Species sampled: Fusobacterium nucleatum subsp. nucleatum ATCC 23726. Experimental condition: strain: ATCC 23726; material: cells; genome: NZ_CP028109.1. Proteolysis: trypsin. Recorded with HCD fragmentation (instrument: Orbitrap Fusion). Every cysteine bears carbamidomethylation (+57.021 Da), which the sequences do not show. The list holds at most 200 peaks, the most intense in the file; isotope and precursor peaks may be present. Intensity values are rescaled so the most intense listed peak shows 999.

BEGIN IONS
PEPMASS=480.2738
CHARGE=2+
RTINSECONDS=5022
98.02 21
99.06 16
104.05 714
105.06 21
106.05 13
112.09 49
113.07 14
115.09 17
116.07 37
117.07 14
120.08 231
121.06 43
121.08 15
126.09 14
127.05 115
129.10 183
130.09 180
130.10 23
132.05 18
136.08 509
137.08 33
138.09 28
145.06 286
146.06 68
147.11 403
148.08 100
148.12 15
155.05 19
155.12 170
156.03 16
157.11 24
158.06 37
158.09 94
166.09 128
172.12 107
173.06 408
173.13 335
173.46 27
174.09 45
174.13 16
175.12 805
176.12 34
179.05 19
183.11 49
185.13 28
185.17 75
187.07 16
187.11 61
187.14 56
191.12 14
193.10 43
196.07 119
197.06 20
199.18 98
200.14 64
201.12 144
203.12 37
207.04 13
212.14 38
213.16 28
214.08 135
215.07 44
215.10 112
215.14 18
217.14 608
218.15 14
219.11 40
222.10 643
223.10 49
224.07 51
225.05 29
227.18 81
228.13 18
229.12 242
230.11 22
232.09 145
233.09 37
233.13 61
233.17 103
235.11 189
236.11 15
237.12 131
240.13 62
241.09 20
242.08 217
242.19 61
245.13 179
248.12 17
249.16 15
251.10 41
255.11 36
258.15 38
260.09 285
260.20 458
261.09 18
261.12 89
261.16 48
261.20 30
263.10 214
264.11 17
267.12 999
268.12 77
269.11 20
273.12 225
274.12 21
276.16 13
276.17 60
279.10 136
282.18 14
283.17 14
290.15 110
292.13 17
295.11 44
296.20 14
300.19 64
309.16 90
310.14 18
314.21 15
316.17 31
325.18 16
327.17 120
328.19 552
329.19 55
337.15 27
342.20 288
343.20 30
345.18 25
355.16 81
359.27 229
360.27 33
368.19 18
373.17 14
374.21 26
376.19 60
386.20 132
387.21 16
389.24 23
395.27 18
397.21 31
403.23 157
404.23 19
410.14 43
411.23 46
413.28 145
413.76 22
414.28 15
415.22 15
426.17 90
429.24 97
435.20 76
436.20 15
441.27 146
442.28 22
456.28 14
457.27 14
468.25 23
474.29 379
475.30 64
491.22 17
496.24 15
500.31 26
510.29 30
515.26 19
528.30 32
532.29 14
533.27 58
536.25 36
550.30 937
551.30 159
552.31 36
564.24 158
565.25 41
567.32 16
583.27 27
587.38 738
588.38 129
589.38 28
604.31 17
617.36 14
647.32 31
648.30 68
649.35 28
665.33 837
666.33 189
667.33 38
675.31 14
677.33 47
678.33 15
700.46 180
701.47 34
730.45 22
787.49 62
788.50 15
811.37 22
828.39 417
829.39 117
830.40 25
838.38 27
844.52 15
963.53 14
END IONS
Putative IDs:
1. DGSIIDVIK	near certain
Modified residues: none | Chemical formula: C42H74N10O15 | Monoisotopic mass: 958.5335 Da | Precursor error: -0.5 ppm | Intensity explained: 29% | Bond coverage: 8 of 8 | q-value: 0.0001 | Protein's organism: Fusobacterium nucleatum
Matched peaks: 147.11 y1; 260.20 y2; 359.27 y3; 474.29 y4; 587.38 y5; 700.46 y6; 787.49 y7; 844.52 y8; 173.06 b2; 260.09 b3; 373.17 b4; 129.10 y1-H2O; 130.09 y1-NH3; 242.19 y2-H2O; 456.28 y4-H2O; 457.27 y4-NH3; 413.76 y8-H2O 2+; 155.05 b2-H2O; 242.08 b3-H2O; 355.16 b4-H2O; 468.25 b5-H2O; 583.27 b6-H2O; 145.06 a2; 232.09 a3; 345.18 a4; 240.13 int GSI-H2O; 258.15 int GSI; 296.20 int SII-H2O; 314.21 int SII; 328.19 int IDV; 342.20 int IID; 429.24 int SIID; 441.27 int IIDV; 148.12 y1 isotope; 261.09 b3 isotope; 329.19 int IDV isotope; 343.20 int IID isotope; 360.27 y3 isotope; 442.28 int IIDV isotope; 475.30 y4 isotope; 588.38 y5 isotope; 589.38 y5 2nd isotope; 701.47 y6 isotope; 788.50 y7 isotope
Likely co-fragmented peptide: MYDFLDR, charge 2, m/z 480.22; its peaks: 175.12 y1; 290.15 y2; 295.11 b2; 403.23 y3; 410.14 b3; 550.30 y4; 665.33 y5; 828.39 y6